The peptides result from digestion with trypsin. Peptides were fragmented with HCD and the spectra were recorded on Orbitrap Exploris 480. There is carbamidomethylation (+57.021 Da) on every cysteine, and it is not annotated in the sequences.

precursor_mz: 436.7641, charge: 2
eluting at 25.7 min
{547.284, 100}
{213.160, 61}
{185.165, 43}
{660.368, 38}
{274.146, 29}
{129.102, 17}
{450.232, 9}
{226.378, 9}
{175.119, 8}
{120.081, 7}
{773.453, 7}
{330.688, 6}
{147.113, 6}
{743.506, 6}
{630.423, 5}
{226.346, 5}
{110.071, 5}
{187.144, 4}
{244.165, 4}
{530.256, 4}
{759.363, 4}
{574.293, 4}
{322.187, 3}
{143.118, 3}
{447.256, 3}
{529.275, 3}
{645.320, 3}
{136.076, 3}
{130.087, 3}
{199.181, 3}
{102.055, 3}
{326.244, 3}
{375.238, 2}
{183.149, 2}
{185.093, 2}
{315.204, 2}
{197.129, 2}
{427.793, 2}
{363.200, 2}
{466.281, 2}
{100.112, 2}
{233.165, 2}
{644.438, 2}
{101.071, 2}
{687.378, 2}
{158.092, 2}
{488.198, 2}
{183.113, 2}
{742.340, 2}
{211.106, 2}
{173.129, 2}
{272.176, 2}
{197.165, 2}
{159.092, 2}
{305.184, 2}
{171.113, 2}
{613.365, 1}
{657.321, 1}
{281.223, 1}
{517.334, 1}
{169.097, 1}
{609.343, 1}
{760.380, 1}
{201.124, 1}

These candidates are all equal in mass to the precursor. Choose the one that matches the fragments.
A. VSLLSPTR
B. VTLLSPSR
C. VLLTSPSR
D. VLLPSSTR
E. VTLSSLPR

(D)
Matched b and y ions by option: 2 for A, 3 for B, 8 for C, 10 for D and 4 for E.

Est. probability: 0.99
Fragment matches: 158.092 -> y1-NH3, 175.119 -> y1, 185.093 -> internal-PS, 185.165 -> a2, 213.160 -> b2, 274.146 -> y5++, 326.244 -> b3, 330.688 -> y6++, 363.200 -> y3, 450.232 -> y4, 529.275 -> y5-H2O, 530.256 -> y5-NH3, 547.284 -> y5, 660.368 -> y6, 773.453 -> y7